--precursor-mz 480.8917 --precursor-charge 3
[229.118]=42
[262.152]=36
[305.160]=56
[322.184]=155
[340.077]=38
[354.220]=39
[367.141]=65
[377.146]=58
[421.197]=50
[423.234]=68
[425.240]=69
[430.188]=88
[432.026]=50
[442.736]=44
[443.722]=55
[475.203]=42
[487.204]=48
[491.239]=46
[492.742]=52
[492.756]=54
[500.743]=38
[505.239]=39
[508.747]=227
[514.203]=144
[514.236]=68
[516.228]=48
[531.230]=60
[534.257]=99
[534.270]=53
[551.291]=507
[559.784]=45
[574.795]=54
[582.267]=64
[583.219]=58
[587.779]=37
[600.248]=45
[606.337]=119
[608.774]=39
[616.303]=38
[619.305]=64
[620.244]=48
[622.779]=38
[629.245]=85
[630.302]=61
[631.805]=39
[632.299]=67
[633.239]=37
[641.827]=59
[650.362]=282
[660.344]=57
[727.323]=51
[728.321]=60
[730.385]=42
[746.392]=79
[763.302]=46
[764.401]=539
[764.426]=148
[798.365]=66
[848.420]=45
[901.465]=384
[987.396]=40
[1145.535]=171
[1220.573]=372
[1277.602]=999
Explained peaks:
y2-NH3 305.160
y2 322.184
int GGFD 377.146
y3 423.234
y8 2+ 508.747
int FDHN 514.203
y4-NH3 534.270
y4 551.291
y11-H2O 2+ 630.302
y5 650.362
y6-H2O 746.392
y6 764.401
y7 901.465
y9-H2O 1145.535
y10 1220.573
y11 1277.602
Interpretation: YGGFDHNVQTFR
How sure: very high
PTMs: none
Elemental formula: C65H89N19O19
Theoretical neutral mass: 1439.6582 Da
Precursor mass error: -3.4 ppm
From protein: Deoxyguanosinetriphosphate triphosphohydrolase-like protein (CCNA_02087, B8GX62)
Residues: 124-135
Termini: one end was not made by the enzyme
Stretches of unproven order: G3-F4, F11-R12

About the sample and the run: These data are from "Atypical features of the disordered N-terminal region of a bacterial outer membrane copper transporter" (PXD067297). Source species: Caulobacter vibrioides NA1000. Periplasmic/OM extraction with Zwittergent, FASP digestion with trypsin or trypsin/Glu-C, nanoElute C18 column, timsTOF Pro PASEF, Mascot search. Conditions of this sample: strain: NA1000; medium: PYE. For digestion, trypsin was used. The instrument in this experiment was timsTOF Pro.